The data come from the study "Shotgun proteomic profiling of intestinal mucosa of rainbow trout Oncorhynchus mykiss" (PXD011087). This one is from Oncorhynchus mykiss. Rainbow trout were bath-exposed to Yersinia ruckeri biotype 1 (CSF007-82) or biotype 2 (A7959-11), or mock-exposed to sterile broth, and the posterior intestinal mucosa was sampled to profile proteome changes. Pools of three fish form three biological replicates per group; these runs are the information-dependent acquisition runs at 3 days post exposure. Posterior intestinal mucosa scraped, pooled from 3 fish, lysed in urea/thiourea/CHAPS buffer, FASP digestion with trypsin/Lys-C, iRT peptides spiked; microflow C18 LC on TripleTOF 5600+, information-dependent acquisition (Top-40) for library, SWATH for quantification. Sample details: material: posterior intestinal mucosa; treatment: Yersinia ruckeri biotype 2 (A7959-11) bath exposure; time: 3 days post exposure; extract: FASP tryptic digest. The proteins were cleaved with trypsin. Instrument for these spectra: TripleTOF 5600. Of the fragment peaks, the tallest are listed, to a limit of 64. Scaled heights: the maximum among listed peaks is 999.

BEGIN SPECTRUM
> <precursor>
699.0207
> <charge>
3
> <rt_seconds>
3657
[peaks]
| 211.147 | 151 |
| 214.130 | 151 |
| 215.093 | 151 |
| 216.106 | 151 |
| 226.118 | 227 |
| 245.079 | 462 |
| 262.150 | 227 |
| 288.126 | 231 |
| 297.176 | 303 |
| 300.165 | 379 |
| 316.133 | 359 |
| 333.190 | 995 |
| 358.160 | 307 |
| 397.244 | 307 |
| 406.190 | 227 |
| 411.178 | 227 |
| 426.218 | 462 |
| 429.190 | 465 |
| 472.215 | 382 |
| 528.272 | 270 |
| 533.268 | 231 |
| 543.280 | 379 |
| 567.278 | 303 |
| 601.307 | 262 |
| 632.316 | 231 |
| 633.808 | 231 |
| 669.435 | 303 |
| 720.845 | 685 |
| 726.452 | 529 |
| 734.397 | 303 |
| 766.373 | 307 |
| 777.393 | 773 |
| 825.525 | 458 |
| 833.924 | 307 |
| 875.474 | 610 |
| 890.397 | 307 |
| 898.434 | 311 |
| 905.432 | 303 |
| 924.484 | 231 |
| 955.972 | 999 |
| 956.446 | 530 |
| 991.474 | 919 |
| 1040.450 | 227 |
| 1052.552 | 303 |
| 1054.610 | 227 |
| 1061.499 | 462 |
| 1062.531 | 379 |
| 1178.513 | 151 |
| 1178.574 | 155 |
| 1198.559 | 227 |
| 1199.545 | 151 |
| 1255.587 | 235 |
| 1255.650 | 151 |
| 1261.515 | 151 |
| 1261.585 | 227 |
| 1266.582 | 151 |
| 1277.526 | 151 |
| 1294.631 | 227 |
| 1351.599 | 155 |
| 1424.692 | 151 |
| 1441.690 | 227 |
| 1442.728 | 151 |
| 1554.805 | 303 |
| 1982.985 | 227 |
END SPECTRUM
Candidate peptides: {"LADELINAGHADAATVAEWK": "90%"}
Modified residues: none
Theoretical neutral mass: 2094.0382 Da
Mass error: +1.0 ppm
Share of listed intensity explained: 37%
Cleavages seen: 12 of 19
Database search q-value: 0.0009
Residues the ladder does not order: N7-A8, A11-D12, A13-V16, A17-E18, W19-K20
Peak assignments: [(333.190, "y2"), (533.268, "y4"), (875.474, "y8"), (1061.499, "y10"), (1198.559, "y11"), (1255.587, "y12"), (720.845, "y14^2"), (777.393, "y15^2"), (833.924, "y16^2"), (898.434, "y17^2"), (955.972, "y18^2"), (991.474, "y19^2"), (429.190, "b4"), (411.178, "b4-18"), (358.160, "int DEL")]